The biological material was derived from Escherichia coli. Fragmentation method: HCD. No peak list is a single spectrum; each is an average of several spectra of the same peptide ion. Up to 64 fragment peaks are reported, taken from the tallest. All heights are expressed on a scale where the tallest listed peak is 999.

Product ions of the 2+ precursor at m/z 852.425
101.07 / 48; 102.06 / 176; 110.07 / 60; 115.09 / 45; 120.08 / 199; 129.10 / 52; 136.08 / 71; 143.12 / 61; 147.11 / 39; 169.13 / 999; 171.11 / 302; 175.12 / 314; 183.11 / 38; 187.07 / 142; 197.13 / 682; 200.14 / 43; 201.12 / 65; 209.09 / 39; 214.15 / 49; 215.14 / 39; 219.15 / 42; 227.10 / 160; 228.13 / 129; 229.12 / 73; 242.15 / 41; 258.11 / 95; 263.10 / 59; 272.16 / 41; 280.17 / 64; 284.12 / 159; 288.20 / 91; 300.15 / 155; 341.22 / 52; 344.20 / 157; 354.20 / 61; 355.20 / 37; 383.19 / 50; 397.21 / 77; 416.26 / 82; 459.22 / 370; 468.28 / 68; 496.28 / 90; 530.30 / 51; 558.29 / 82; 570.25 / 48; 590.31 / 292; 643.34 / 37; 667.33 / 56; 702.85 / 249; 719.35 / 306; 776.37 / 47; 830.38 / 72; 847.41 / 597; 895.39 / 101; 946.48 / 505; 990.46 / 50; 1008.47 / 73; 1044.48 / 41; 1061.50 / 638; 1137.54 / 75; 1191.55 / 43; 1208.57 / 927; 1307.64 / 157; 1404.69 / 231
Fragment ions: 175.12 y1 | 288.20 y2 | 416.26 y3 | 590.31 y4 | 719.35 y5 | 847.41 y6 | 946.48 y7 | 1061.50 y8 | 1208.57 y9 | 1307.64 y10 | 1404.69 y11 | 702.85 y11++ | 171.11 b2 | 300.15 b3 | 397.21 b4 | 496.28 b5 | 643.34 b6 | 830.38 y6-NH3 | 1044.48 y8-NH3 | 1191.55 y9-NH3 | 143.12 a2 | 272.16 a3 | 468.28 a5 | 169.13 int(PV-CO) | 187.07 int(GE) | 197.13 int(PV) | 200.14 int(VQ-CO) | 209.09 int(EP-H2O) | 214.15 int(QI-CO) | 227.10 int(EP) | 228.13 int(VQ) | 242.15 int(QI) | 258.11 int(QE) | 263.10 int(FD) | 284.12 int(GEP) | 344.20 int(PVF) | 383.19 int(GEPV) | 459.22 int(PVFD) | 558.29 int(PVFDV) | 101.07 imm Q | 102.06 imm E | 120.08 imm F
What it could be:
1. LGEPVFDVQEC[Propionamide]QIR, probability 0.99
Calculated monoisotopic mass: 1702.8349 Da
Protein match: DNA-directed RNA polymerase subunit beta (rpoB, P0A8V2)
Location: 75-88
Organism: Escherichia coli
Order not shown by the fragments: L1-G2